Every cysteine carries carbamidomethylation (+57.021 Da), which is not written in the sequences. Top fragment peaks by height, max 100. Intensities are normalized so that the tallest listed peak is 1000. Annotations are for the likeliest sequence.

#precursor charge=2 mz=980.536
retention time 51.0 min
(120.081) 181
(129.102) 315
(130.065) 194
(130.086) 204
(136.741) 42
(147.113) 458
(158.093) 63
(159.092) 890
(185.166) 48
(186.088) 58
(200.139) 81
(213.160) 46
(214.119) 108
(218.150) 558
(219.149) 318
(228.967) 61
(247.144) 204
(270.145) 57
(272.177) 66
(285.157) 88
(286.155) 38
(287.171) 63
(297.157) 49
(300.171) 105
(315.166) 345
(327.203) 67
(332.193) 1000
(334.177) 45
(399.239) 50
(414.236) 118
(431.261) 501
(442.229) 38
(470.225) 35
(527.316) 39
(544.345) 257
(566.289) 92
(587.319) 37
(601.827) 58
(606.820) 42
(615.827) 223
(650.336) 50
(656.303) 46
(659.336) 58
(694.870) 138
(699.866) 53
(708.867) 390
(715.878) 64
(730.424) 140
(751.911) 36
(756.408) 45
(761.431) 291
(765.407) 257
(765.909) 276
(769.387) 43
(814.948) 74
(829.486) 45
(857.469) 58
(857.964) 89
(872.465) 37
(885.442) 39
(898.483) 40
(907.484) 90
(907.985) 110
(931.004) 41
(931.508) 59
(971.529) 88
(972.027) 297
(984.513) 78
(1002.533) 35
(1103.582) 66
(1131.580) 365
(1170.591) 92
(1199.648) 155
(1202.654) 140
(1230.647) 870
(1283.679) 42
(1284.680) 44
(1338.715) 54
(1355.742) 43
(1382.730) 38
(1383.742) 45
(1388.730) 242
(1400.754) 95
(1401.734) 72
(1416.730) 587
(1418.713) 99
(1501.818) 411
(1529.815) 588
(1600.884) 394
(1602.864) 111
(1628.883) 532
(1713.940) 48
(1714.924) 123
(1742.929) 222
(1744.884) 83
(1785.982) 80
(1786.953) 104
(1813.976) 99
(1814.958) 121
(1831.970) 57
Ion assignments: 332.193 is y3 | 159.092 is Imm-W | 1230.647 is b12 | 1529.815 is b14 | 1416.730 is b13 | 218.150 is y2 | 1628.883 is b15 | 431.261 is y4 | 147.113 is y1 | 1501.818 is a14 | 1600.884 is a15 | 708.867 is b13(2+) | 1131.580 is b11 | 315.166 is y3-17 | 219.149 is a2 | 129.102 is y1-18 | 972.027 is parent-17(2+) | 761.431 is b7 | 765.909 is b14(2+)+i | 544.345 is y5 | 765.407 is b14(2+) | 1388.730 is a13 | 615.827 is b12(2+) | 1742.929 is b16 | 247.144 is b2 | 130.086 is y1-17 | 120.081 is Imm-F | 1199.648 is y11 | 730.424 is y6 | 1202.654 is a12 | 1714.924 is a16 | 414.236 is y4-17 | 907.985 is b17(2+)+i | 214.119 is internal-VN | 300.171 is internal-WL | 1813.976 is b17 | 566.289 is b11(2+) | 907.484 is b17(2+) | 857.964 is y16(2+)+i | 285.157 is internal-VNA | 971.529 is parent-18(2+) | 200.139 is y2-18 | 814.948 is b15(2+) | 327.203 is internal-LVN | 272.177 is internal-WL-28 | 1103.582 is a11 | 158.093 is internal-NA-28 | 931.508 is y17(2+)+i | 186.088 is internal-NA | 857.469 is y16(2+) | 1338.715 is y12-17 | 699.866 is b13-18(2+) | 399.239 is internal-VWL | 1713.940 is y16 | 185.166 is internal-LV-28 | 213.160 is internal-LV | 656.303 is internal-PGSEVW | 829.486 is y7 | 334.177 is b3 | 756.408 is b14-18(2+) | 1355.742 is y12 | 606.820 is b12-18(2+) | 931.004 is y17(2+) | 898.483 is b9-17 | 527.316 is y5-17 | 286.155 is internal-VW | 587.319 is b6-18 | 470.225 is internal-PGSEV | 1002.533 is b10
Peptide call: VFSGTIRPGSEVWLVNAK, almost certain, 99%
PTMs: none
Molecular formula: C90H142N24O25
Share of listed intensity explained: 87%
Bond coverage: 13 of 17
Residues whose order the peaks leave open: G4-I6, P8-S10

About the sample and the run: Sample details: organism: Metallosphaera javensis; material: whole cells; treatment: none (host monoculture). enzyme=trypsin. Mass spectrometer Orbitrap Exploris 480, fragmentation HCD.